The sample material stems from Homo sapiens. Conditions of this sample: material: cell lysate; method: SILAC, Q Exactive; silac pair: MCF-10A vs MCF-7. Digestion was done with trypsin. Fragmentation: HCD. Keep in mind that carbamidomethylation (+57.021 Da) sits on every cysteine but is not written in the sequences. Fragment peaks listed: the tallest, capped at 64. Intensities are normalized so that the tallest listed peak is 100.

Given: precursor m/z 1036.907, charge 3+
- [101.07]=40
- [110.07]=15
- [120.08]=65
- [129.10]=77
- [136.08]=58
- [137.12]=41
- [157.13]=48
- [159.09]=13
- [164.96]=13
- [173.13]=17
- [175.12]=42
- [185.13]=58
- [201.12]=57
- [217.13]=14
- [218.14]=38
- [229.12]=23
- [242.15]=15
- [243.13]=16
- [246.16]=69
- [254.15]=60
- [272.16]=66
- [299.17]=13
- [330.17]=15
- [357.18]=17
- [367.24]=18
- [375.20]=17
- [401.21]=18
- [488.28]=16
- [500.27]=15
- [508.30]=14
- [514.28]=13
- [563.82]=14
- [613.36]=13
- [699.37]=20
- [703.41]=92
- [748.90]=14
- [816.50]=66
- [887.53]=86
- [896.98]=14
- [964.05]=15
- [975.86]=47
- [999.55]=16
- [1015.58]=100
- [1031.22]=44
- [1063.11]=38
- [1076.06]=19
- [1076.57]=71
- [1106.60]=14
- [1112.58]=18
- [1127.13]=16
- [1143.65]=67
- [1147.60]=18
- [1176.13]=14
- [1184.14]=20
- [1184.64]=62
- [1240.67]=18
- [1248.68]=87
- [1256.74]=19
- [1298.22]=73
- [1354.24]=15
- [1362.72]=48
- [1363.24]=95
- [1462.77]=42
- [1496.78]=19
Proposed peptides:
* IASLEVENQSLRGVVQELQQAISKLEAR	0.99
Modified residues: none
Molecular formula: C133H230N40O45
Matched intensity: 66%
From protein: Elongation factor 1-delta (EEF1D, P29692)
Fragment ions: {"101.07": "immonium Q", "157.13": "a2", "173.13": "int(SL-28)", "175.12": "y1", "185.13": "b2", "201.12": "int(SL)", "229.12": "int(EV)", "242.15": "int(LQ)", "243.13": "int(LE)", "246.16": "y2", "254.15": "b3-18", "272.16": "b3", "330.17": "int(SLE)", "357.18": "int(VQE)", "367.24": "b4-18", "375.20": "y3", "401.21": "int(ASLE)", "488.28": "y4", "508.30": "y9^2+", "514.28": "b5", "563.82": "y10-17^2+", "613.36": "b6", "699.37": "b13^2+", "703.41": "y6", "748.90": "b14^2+", "816.50": "y7", "887.53": "y8", "1015.58": "y9", "1031.22": "p-17^3+", "1063.11": "y19^2+", "1127.13": "y20^2+", "1143.65": "y10", "1184.14": "y21^2+", "1248.68": "y22^2+", "1256.74": "y11", "1298.22": "y23^2+", "1354.24": "y24-17^2+", "1362.72": "y24^2+", "1462.77": "y26^2+", "1496.78": "b14"}